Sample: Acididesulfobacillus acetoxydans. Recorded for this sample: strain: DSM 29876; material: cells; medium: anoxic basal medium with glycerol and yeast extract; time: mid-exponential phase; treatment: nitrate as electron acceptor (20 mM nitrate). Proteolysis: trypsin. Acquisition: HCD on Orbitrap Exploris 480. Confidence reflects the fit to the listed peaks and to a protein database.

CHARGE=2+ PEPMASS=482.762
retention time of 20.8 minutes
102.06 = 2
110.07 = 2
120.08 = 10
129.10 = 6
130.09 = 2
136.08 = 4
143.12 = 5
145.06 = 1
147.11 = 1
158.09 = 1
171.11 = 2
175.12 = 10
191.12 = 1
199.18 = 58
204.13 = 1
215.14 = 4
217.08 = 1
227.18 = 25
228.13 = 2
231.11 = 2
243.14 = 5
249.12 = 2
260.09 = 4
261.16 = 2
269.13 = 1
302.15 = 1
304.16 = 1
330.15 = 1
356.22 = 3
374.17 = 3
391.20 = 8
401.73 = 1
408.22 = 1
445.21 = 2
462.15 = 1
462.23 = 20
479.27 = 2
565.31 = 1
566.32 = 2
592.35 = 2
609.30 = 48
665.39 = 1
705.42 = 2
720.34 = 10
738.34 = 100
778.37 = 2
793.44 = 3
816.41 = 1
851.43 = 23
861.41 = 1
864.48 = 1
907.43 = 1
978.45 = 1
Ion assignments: y6 at 738.34, a2 at 199.18, y5 at 609.30, b2 at 227.18, y7 at 851.43, y4 at 462.23, imm(F) at 120.08, y6-18 at 720.34, y1 at 175.12, y3 at 391.20, LE internal at 243.14, LE-28 internal at 215.14, b3 at 356.22, y3-17 at 374.17, y4-17 at 445.21, imm(E) at 102.06, y1-17 at 158.09, y2 at 304.16, SE internal at 217.08
Match: LLEFASER
Probability: 99%
Matched intensity: 83%